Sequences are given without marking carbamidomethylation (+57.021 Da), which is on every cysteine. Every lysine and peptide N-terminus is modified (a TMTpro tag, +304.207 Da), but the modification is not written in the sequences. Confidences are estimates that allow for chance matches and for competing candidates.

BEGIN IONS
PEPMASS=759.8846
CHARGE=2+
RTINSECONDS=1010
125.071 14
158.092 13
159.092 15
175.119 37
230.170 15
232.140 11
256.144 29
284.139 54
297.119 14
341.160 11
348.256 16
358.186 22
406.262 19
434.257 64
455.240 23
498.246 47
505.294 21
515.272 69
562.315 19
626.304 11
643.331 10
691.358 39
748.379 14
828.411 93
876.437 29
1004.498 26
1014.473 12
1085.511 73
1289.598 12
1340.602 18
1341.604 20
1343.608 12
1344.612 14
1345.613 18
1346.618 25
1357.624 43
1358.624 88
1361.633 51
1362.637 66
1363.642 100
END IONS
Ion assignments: {"y1": 175.119, "y2": 232.140, "y4": 515.272, "y5": 643.331, "y7": 828.411, "y9": 1014.473, "y10": 1085.511, "b1": 434.257, "b2": 505.294, "b3": 562.315, "b4": 691.358, "b5": 748.379, "b6": 876.437, "b7": 1004.498, "y1-NH3": 158.092, "y4-NH3": 498.246, "y5-NH3": 626.304, "a1": 406.262, "int. PW-CO": 256.144, "int. PW": 284.139, "int. PWG": 341.160, "W immonium": 159.092}
Proposed peptide: EAGEGQQPWGR (near certain, 99%)
Calculated monoisotopic mass: 1517.7547 Da; Precursor mass error: -0.1 ppm; Intensity explained: 56%; Bonds covered: 9 of 10; Protein's organism: Rattus norvegicus; Residues whose order the peaks leave open: P8-W9

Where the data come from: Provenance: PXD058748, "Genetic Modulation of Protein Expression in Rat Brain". Derived from Rattus norvegicus. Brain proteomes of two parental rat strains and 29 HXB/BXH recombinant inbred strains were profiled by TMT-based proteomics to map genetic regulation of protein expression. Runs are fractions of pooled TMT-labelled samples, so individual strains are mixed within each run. Sample conditions: material: whole brain. The digesting enzyme was trypsin. Run on Orbitrap Fusion, fragmented with HCD.